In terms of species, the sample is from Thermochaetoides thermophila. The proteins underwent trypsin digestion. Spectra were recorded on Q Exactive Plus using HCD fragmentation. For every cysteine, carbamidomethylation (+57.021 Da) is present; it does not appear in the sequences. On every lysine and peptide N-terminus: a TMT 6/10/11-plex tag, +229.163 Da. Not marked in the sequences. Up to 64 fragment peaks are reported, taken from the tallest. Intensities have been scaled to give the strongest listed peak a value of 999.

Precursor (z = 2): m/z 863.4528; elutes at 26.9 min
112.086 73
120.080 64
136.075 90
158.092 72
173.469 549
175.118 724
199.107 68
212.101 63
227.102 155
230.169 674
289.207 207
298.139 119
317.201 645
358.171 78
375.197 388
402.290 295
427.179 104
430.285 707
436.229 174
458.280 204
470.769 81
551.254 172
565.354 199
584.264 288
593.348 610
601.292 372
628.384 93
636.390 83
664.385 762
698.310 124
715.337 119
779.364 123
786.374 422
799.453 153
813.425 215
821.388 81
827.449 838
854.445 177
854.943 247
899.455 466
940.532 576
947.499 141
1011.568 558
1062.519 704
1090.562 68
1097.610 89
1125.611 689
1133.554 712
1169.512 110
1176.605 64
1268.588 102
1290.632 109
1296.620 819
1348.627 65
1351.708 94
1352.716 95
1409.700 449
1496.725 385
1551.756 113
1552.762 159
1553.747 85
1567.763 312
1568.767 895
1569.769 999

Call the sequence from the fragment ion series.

From precursor m/z 863.4528 and charge 2+, the neutral mass comes to 1724.891 Da.

The y ladder begins at 19.018 (water plus a proton) and is read from the C-terminus:
y1 175.118: +156.100 = R
y3 375.197: +200.079 = a gap (could be A + E, in either order)
y5 601.292: +226.095 = a gap (could be E + P, in either order)
y6 715.337: +114.045 = N
y7 786.374: +71.037 = A
y8 899.455: +113.081 = L/I
y9 1062.519: +163.064 = Y
y10 1133.554: +71.035 = A
y11 1296.620: +163.066 = Y
y12 1409.700: +113.080 = L/I
From the last y ion to the whole peptide (MH+): 316.20 = S with the terminal +229.16

For the b series, read from the N-terminus and start from a proton (1.007):
b1 317.201: +316.194 = S with the terminal +229.16
b2 430.285: +113.084 = L/I
b3 593.348: +163.063 = Y
b4 664.385: +71.037 = A
b5 827.449: +163.064 = Y
b6 940.532: +113.083 = L/I
b7 1011.568: +71.036 = A
b8 1125.611: +114.043 = N
b10 1351.708: +226.097 = a gap (could be E + P, in either order)
Spacing between the final b ion and MH+ minus water: 356.18 = a gap of unknown composition

These singly charged ions give only part of the sequence: SLYAYLAN(226.097 Da)(200.079 Da)R. Leu and Ile weigh the same, so both are written L.

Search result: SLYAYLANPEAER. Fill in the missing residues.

PE accounts for the 226.097 gap (calc. 226.095).
AE accounts for the 200.079 gap (calc. 200.080).
The whole peptide comes to 1724.894 Da, against 1724.891 measured.

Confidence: 99%
Annotation: b5 at 827.45; y11 at 1296.62; b4 at 664.39; y1 at 175.12; y10 at 1133.55; b2 at 430.29; y9 at 1062.52; b8 at 1125.61; intact tag at 230.17; b1 at 317.20; b3 at 593.35; b6 at 940.53; b7 at 1011.57; y8 at 899.46; y12 at 1409.70; y7 at 786.37; y3 at 375.20; y5 at 601.29; a2 at 402.29; y5-NH3 at 584.26; parent-NH3 2+ at 854.94; a1 at 289.21; a3 at 565.35; parent-H2O 2+ at 854.45; int(PE) at 227.10; a5 at 799.45; y6-NH3 at 698.31; int(PEA) at 298.14; y6 at 715.34; int(PEAE) at 427.18; b10 isotope at 1352.72; b10 at 1351.71; imm Y at 136.08; a8 at 1097.61; a4 at 636.39; y6 2+ at 358.17; imm R-NH3 at 112.09; y1-NH3 at 158.09; int(PE-CO) at 199.11; int(NP) at 212.10